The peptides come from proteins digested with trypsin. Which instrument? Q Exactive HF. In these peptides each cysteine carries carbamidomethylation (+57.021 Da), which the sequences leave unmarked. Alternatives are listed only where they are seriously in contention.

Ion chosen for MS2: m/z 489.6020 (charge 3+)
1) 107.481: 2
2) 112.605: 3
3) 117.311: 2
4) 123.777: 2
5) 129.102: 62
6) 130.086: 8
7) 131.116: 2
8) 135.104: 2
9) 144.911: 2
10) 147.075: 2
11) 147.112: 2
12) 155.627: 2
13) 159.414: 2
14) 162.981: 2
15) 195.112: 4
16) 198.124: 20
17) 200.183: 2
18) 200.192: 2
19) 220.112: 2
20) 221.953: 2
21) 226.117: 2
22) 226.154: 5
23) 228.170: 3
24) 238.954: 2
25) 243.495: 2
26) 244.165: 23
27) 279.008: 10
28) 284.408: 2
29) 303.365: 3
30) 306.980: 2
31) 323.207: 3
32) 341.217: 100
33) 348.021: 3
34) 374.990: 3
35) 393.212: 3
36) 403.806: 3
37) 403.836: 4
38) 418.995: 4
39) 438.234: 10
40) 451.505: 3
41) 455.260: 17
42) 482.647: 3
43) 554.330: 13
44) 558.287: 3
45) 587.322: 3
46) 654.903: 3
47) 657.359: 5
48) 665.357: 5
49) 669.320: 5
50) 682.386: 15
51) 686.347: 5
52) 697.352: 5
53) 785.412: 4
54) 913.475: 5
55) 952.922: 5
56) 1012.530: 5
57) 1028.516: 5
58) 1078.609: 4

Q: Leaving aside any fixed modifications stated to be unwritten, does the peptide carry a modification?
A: None.

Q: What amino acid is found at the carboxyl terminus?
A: Lysine, K.

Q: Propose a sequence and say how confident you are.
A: VKKDDAQQVNPPK
Est. probability: 0.99

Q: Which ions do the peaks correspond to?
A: {"y1-H2O": 129.102, "y1-NH3": 130.086, "y1": 147.112, "PP internal": 195.112, "y2-H2O": 226.154, "b2": 228.170, "y2": 244.165, "y3-H2O": 323.207, "y3": 341.217, "b7 2+": 393.212, "y4-NH3": 438.234, "y4": 455.260, "y5": 554.330, "b6": 657.359, "y6-NH3": 665.357, "y6": 682.386, "b7": 785.412, "b8": 913.475, "b9": 1012.530}

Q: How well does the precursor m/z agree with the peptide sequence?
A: Referenced to the computed m/z of 489.6036, the error is -3.2 ppm.

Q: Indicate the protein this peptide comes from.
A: Paramyosin (A0A3Q0KIP4), residues 65 to 77; number of other genes with the same peptide: 2.